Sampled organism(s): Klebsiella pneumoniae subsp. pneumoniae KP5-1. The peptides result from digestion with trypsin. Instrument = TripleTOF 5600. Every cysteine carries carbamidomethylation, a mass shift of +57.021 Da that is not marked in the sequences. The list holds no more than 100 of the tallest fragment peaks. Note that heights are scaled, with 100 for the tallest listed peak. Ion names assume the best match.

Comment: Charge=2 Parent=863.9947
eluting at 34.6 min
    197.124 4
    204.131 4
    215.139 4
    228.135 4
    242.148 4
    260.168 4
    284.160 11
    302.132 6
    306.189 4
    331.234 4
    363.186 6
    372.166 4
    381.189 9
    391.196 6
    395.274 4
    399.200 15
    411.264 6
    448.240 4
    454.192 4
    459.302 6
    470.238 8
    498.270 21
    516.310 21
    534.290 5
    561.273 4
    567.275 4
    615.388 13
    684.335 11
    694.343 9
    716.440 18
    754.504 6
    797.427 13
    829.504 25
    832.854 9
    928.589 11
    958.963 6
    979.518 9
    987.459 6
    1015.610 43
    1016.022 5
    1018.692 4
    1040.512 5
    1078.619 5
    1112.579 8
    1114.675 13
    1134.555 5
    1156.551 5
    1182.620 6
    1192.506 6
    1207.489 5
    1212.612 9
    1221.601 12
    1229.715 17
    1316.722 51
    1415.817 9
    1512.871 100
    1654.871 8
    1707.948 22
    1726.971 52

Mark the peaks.
331.234,y3 +ALK
459.302,y4 +Q
516.310,y5 +G
615.388,y6 +V
716.440,y7 +T
829.504,y8 +L
928.589,y9 +V
1015.610,y10 +S
1114.675,y11 +V
1229.715,y12 +D
1316.722,y13 +S
1415.817,y14 +V
1512.871,y15 +P
215.139,b2 +LT
411.264,b4 +PV
1112.579,b11
197.124,b2-H2O
284.160,int. PVS
302.132,int. VSD

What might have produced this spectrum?
LTPVSDVSVLTVGQALK
Reliability: high, 99%

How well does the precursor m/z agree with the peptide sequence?
Since the calculated m/z is 864.0011, the error works out to -7.4 ppm.